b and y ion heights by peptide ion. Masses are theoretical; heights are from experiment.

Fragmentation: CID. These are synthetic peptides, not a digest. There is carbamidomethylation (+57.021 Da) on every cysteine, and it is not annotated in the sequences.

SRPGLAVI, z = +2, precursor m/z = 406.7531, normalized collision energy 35
132.102; 0.15 (y1)
199.611; 0.03 (b4^2)
231.170; 0.26 (y2)
244.140; 0.20 (b2)
291.672; 0.02 (b6^2)
302.207; 0.07 (y3)
341.193; 1.00 (b3)
363.237; 0.02 (y7^2)
398.215; 0.42 (b4)
511.299; 0.12 (b5)
569.366; 0.30 (y6)
582.336; 0.44 (b6)
681.404; 0.67 (b7)

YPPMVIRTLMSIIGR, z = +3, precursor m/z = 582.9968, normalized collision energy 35
261.123; 0.05 (b2)
536.305; 0.03 (b9^2)
545.341; 0.01 (y5)
601.825; 0.02 (b10^2)
629.887; 0.03 (y11^2)
676.381; 0.02 (y6)
695.407; 0.01 (y12^2)
743.933; 1.00 (y13^2)
792.460; 0.02 (y14^2)

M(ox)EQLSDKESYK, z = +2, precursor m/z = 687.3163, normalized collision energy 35
277.085; 0.11 (b2)
310.176; 0.11 (y2)
397.208; 0.32 (y3)
405.144; 0.47 (b3)
518.228; 0.26 (b4)
526.251; 0.26 (y4)
549.277; 0.42 (y9^2)
605.260; 0.11 (b5)
613.799; 0.21 (y10^2)
614.264; 0.11 (b10^2)
654.346; 1.00 (y5)
720.287; 0.37 (b6)
769.373; 0.26 (y6)
856.405; 1.00 (y7)
969.489; 0.63 (y8)
977.424; 0.32 (b8)
1064.456; 0.16 (b9)
1097.547; 0.42 (y9)
1226.590; 0.11 (y10)
1227.520; 0.37 (b10)

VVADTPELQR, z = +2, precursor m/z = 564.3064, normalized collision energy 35
175.119; 0.01 (y1)
199.144; 0.29 (b2)
270.181; 0.09 (b3)
303.178; 0.04 (y2)
372.206; 0.02 (y6^2)
385.208; 0.11 (b4)
416.262; 0.03 (y3)
465.238; 0.11 (y8^2)
486.256; 0.31 (b5)
514.772; 0.06 (y9^2)
545.304; 0.02 (y4)
642.357; 0.68 (y5)
712.351; 0.02 (b7)
743.405; 0.24 (y6)
825.435; 0.02 (b8)
858.432; 0.24 (y7)
929.469; 1.00 (y8)
953.494; 0.03 (b9)

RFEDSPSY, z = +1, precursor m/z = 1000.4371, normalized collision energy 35
304.177; 0.02 (b2)
366.166; 0.01 (y3)
433.219; 0.10 (b3)
548.246; 1.00 (b4)
635.278; 0.10 (b5)
819.363; 0.07 (b7)

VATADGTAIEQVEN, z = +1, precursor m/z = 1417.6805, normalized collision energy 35
458.225; 0.02 (b5)
489.230; 0.01 (y4)
616.294; 0.02 (b7)
618.273; 0.03 (y5)
687.331; 0.08 (b8)
731.357; 0.08 (y6)
800.415; 0.21 (b9)
802.394; 0.06 (y7)
903.442; 0.02 (y8)
929.457; 0.19 (b10)
960.463; 0.17 (y9)
1057.516; 0.39 (b11)
1075.490; 0.10 (y10)
1146.527; 0.06 (y11)
1156.584; 1.00 (b12)
1247.575; 0.19 (y12)
1285.627; 0.64 (b13)
1318.612; 0.02 (y13)

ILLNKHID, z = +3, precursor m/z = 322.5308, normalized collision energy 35
227.175; 0.12 (b2)
247.129; 0.02 (y2)
313.666; 0.04 (y5^2)
340.259; 0.01 (b3)
360.232; 0.03 (b6^2)
370.208; 1.00 (y6^2)
416.774; 0.02 (b7^2)
426.751; 0.73 (y7^2)

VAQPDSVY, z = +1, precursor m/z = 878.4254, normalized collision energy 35
299.171; 0.02 (b3)
511.251; 0.03 (b5)
580.261; 0.72 (y5)
598.283; 0.11 (b6)
697.352; 1.00 (b7)
708.320; 0.14 (y6)

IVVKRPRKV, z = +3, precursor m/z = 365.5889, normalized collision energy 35
213.160; 0.06 (b2)
328.222; 0.03 (y5^2)
392.269; 0.06 (y6^2)
441.803; 1.00 (y7^2)
489.340; 0.01 (b8^2)
491.338; 0.29 (y8^2)
499.335; 0.01 (y4)

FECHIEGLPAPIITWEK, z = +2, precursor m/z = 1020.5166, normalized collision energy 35
437.149; 0.02 (b3)
462.235; 0.03 (y3)
563.282; 0.09 (y4)
574.208; 0.07 (b4)
676.366; 0.07 (y5)
677.374; 0.01 (y12^2)
687.292; 0.19 (b5)
789.451; 0.01 (y6)
802.446; 0.06 (y14^2)
816.334; 0.21 (b6)
873.356; 0.13 (b7)
882.943; 0.18 (b15^2)
886.503; 0.18 (y7)
946.982; 0.03 (y16^2)
957.540; 0.03 (y8)
986.440; 0.78 (b8)
1054.593; 1.00 (y9)
1083.493; 0.02 (b9)
1154.530; 0.13 (b10)
1167.677; 0.07 (y10)
1224.699; 0.31 (y11)
1353.741; 0.37 (y12)
1364.667; 0.07 (b12)
1466.825; 0.10 (y13)
1477.751; 0.10 (b13)
1578.798; 0.04 (b14)
1603.884; 0.02 (y14)
1764.878; 0.01 (b15)
1893.920; 0.01 (b16)

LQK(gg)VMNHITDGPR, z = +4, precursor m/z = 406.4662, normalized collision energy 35
175.119; 0.01 (y1)
242.150; 0.29 (b2)
272.172; 0.04 (y2)
273.138; 0.01 (y5^2)
292.182; 0.30 (b4^2)
322.504; 0.01 (b7^3)
329.193; 0.17 (y3)
347.503; 0.11 (y9^3)
357.702; 0.07 (b5^2)
360.199; 0.08 (b8^3)
380.526; 0.04 (y10^3)
393.882; 0.12 (b9^3)
398.209; 0.29 (y7^2)
432.224; 0.07 (b10^3)
444.220; 0.08 (y4)
451.231; 0.03 (b11^3)
455.230; 0.61 (y8^2)
461.238; 0.86 (y11^3)
483.253; 0.14 (b7^2)
484.288; 0.15 (b3)
503.925; 1.00 (y12^3)
520.751; 0.89 (y9^2)
539.795; 0.02 (b8^2)
545.268; 0.20 (y5)
570.285; 0.19 (y10^2)
583.356; 0.05 (b4)
590.319; 0.02 (b9^2)
647.832; 0.01 (b10^2)
658.352; 0.02 (y6)